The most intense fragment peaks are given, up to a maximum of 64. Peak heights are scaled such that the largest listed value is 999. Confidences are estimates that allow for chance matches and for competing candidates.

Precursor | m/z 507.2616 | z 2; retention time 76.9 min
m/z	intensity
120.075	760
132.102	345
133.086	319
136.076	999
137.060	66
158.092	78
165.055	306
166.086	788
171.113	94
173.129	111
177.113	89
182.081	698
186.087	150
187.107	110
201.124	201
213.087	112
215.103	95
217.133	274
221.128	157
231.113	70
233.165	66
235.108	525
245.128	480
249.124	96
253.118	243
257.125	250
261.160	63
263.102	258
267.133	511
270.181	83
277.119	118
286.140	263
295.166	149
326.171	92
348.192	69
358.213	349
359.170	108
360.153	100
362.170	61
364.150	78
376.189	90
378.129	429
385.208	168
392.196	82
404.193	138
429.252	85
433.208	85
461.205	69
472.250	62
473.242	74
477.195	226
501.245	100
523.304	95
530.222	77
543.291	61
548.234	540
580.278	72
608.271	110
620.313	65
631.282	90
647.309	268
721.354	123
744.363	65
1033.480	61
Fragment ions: 182.081 y1 | 253.118 y2 | 186.087 b2 | 257.125 b3 | 404.193 b4 | 501.245 b5 | 235.108 y2-H2O | 348.192 y3-H2O | 631.282 b6-NH3 | 158.092 a2 | 358.213 internal PFL | 392.196 internal FPF | 429.252 internal PFLA | 136.076 immonium Y
Proposed peptides: {"NAAFPFLAY": "99%"}
Modified residues: none
Formula: C51H68N10O12
Calculated mass: 1012.5018 Da
Intensity explained: 30%
Backbone bonds with an ion: 6 of 8
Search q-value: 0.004
Source protein: Transferrin receptor protein 1 (TFRC, P02786)
Location: 539-547
Species: Homo sapiens
Precursor neutral mass: 1012.509 Da
Order not fixed by the main ion series: N1-A2, F6-L7

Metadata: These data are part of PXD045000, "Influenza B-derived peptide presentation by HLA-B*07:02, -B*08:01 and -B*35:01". Derived from Homo sapiens. Sample details: strain: C1R.B*35:01; material: B-lymphoblastoid cells; genotype: transfected with HLA-B*35:01; treatment: uninfected; extract: HLA class I peptides immunopurified with W6/32 antibody; fraction: pool 2. A protease was not used on the sample before the peptides were measured. Spectrometer: Q Exactive.